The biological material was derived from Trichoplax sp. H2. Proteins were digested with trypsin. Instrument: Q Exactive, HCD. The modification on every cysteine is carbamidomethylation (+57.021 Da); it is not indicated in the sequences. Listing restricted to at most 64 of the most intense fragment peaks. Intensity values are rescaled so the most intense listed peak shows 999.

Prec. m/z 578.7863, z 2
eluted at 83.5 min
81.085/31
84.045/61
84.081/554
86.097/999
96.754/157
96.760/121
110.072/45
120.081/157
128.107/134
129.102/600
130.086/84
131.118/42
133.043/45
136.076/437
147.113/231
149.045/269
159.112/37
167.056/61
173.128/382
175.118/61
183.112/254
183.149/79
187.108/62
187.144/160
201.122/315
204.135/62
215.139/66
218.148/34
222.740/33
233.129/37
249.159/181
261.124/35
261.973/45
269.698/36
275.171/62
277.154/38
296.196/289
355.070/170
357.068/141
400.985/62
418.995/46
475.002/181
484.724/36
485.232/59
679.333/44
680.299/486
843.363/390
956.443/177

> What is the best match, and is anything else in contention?
VTLYGTCSAGK
Confidence in the match: 0.99
Competing matches: nothing close

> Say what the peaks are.
84.081: immonium K-NH3
86.097: immonium L/I
129.102: y1-H2O
130.086: y1-NH3
133.043: immonium C(cam)
136.076: immonium Y
147.113: y1
173.128: a2
183.112: b2-H2O
187.108: y2-NH3
187.144: internal-TL-CO
201.122: b2
204.135: y2
215.139: internal-TL
249.159: internal-LY-CO
275.171: y3
277.154: internal-LY
296.196: b3-H2O
680.299: y7
843.363: y8
956.443: y9

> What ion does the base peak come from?
The peak at m/z 86.097 comes from immonium L/I, that is, the immonium ion of leucine or isoleucine.